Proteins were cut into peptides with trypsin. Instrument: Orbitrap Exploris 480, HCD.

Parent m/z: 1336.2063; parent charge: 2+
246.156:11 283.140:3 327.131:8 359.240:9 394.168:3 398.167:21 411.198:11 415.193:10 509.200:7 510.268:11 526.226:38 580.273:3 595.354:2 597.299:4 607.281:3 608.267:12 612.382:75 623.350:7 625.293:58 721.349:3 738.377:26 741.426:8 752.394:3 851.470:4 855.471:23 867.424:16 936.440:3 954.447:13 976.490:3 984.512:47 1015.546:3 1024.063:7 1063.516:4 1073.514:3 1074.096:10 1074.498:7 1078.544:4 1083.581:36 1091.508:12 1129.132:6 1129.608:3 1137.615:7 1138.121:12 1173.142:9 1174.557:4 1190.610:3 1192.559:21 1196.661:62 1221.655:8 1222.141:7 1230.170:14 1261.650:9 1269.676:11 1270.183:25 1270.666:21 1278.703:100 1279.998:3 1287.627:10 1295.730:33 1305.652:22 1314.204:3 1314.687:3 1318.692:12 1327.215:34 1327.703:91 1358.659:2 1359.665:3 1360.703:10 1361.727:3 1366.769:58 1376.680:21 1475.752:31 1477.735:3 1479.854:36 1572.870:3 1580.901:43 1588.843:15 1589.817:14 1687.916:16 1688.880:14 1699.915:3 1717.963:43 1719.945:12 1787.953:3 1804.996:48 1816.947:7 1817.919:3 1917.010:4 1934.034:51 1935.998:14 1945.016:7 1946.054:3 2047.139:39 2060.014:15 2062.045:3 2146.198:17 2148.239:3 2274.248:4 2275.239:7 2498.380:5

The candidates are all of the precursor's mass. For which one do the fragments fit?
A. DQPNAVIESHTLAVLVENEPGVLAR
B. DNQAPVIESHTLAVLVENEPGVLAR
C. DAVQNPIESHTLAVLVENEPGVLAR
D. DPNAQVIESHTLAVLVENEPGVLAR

D (DPNAQVIESHTLAVLVENEPGVLAR).

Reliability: 0.99
Identified fragments: {"y2": 246.156, "int. PNA": 283.140, "b3": 327.131, "y3": 359.240, "b4": 398.167, "int. PNAQ": 411.198, "b5-NH3": 509.200, "int. PNAQV": 510.268, "b5": 526.226, "y6-NH3": 595.354, "a6": 597.299, "b6-H2O": 607.281, "b6-NH3": 608.267, "y6": 612.382, "int. PNAQVI": 623.350, "b6": 625.293, "b7-NH3": 721.349, "b7": 738.377, "y7": 741.426, "y8": 855.471, "b8": 867.424, "b9-H2O": 936.440, "b9": 954.447, "y9": 984.512, "y19-NH3++": 1015.546, "y19++": 1024.063, "a10": 1063.516, "y10": 1083.581, "b10": 1091.508, "y21++": 1137.615, "y21++ isotope": 1138.121, "y22++": 1173.142, "b11-H2O": 1174.557, "b11": 1192.559, "y11": 1196.661, "y23-NH3++": 1221.655, "y23++": 1230.170, "y24-H2O++": 1269.676, "y24-NH3++": 1270.183, "y24++": 1278.703, "b12-H2O": 1287.627, "y12": 1295.730, "b12": 1305.652, "parent-H2O++": 1327.215, "parent-NH3++": 1327.703, "b13-H2O": 1358.659, "b13-NH3": 1359.665, "y13": 1366.769, "b13": 1376.680, "b14": 1475.752, "y14": 1479.854, "y15": 1580.901, "b15": 1588.843, "b16": 1687.916, "y16": 1717.963, "y17-NH3": 1787.953, "y17": 1804.996, "b17": 1816.947, "y18-NH3": 1917.010, "y18": 1934.034, "y19": 2047.139, "b19": 2060.014, "y20": 2146.198, "y21": 2274.248, "y21 isotope": 2275.239}